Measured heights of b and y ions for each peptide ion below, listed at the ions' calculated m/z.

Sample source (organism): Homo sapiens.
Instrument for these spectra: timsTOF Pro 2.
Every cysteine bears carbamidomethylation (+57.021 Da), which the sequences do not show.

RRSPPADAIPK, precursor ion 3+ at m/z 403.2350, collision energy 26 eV
- 244.1656(0.207) y2
- 390.7092(1.000) b7 2+
- 426.2278(0.314) b8 2+
- 428.2867(0.138) y4
- 482.7698(0.357) b9 2+
- 665.3842(0.302) b6
- 711.4036(0.129) y7
- 780.4111(0.276) b7
- 851.4482(0.167) b8

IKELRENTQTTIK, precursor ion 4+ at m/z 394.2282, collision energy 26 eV
- 242.1863(0.428) b2
- 260.1969(0.413) y2
- 320.7107(0.468) b5 2+
- 346.2029(0.817) y6 2+
- 361.2445(0.298) y3
- 371.2289(0.250) b3
- 385.2320(0.738) b6 2+
- 442.2534(0.452) b7 2+
- 462.2922(1.000) y4
- 492.7773(0.563) b8 2+
- 545.7962(0.325) y9 2+
- 556.8066(0.472) b9 2+
- 590.3508(0.790) y5
- 640.4141(0.484) b5
- 657.8542(0.313) b11 2+
- 666.8595(0.337) y11 2+
- 769.4567(0.151) b6
- 883.4996(0.313) b7
- 984.5472(0.329) b8

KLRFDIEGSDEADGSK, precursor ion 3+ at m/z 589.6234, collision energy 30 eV
- 291.1663(0.781) y3
- 387.2371(0.237) b6 2+
- 406.1932(0.507) y4
- 451.7584(1.000) b7 2+
- 477.2303(0.740) y5
- 480.2691(0.409) b8 2+
- 523.7851(0.632) b9 2+
- 581.2986(0.530) b10 2+
- 606.2729(0.577) y6
- 660.3828(0.121) b5
- 681.3384(0.456) b12 2+
- 721.2999(0.246) y7
- 738.8519(0.781) b13 2+
- 773.4669(0.470) b6
- 808.3319(0.614) y8
- 810.8787(0.586) b15 2+
- 819.8839(0.326) y15 2+
- 865.3534(0.260) y9
- 902.5094(0.474) b7
- 959.5309(0.233) b8
- 994.3960(0.423) y10
- 1161.5898(0.335) b10

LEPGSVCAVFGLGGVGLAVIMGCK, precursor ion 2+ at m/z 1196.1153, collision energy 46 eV
- 364.1649(0.542) y3
- 484.2402(0.268) b5
- 495.2054(0.916) y4
- 583.3086(0.402) b6
- 608.2895(0.503) y5
- 707.3579(0.592) y6
- 743.3392(0.179) b7
- 778.3950(0.637) y7
- 814.3763(0.480) b8
- 891.4791(0.402) y8
- 913.4448(1.000) b9
- 948.5005(0.911) y9
- 1047.5690(0.240) y10
- 1060.5132(0.827) b10
- 1104.5905(0.531) y11
- 1117.5347(0.190) b11
- 1161.6118(0.307) y12
- 1230.6188(0.251) b12
- 1274.6959(0.341) y13
- 1287.6401(0.397) b13
- 1331.7174(0.274) y14
- 1344.6616(0.296) b14
- 1443.7301(0.140) b15
- 1478.7858(0.302) y15
- 1500.7516(0.291) b16
- 1577.8542(0.246) y16

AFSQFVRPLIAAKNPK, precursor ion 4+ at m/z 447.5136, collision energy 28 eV
- 244.1656(0.909) y2
- 358.2085(0.315) y3
- 554.3535(0.685) y10 2+
- 557.3406(0.465) y5
- 603.8877(0.652) y11 2+
- 628.3777(0.487) y6
- 677.4219(1.000) y12 2+
- 741.4512(0.556) y13 2+
- 741.4617(0.315) y7
- 784.9672(0.647) y14 2+

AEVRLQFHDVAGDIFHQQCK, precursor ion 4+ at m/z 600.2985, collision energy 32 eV
- 201.0870(0.181) b2
- 300.1554(0.173) b3
- 307.1435(0.146) y2
- 350.6634(0.210) y5 2+
- 422.7374(0.162) b7 2+
- 424.1976(0.348) y6 2+
- 435.2020(0.121) y3
- 456.2565(0.193) b4
- 480.7396(0.160) y7 2+
- 491.2669(0.294) b8 2+
- 538.2531(0.254) y8 2+
- 548.7803(0.992) b9 2+
- 563.2606(0.424) y4
- 566.7639(0.228) y9 2+
- 569.3406(0.076) b5
- 598.3146(0.259) b10 2+
- 602.2824(0.345) y10 2+
- 633.8331(0.125) b11 2+
- 651.8166(0.324) y11 2+
- 662.3439(0.479) b12 2+
- 697.3992(0.277) b6
- 700.3195(0.435) y5
- 709.3301(0.183) y12 2+
- 719.8573(1.000) b13 2+
- 776.3994(0.375) b14 2+
- 777.8596(0.414) y13 2+
- 844.4676(0.201) b7
- 847.3879(0.099) y6
- 849.9335(0.293) b15 2+
- 851.3937(0.162) y14 2+
- 960.4720(0.136) y7
- 981.5265(0.065) b8
- 982.4923(0.180) b17 2+
- 1075.4989(0.202) y8
- 1096.5535(0.084) b9
- 1099.5498(0.108) y18 2+
- 1132.5204(0.180) y9
- 1195.6218(0.070) b10
- 1203.5575(0.180) y10
- 1438.7074(0.018) b13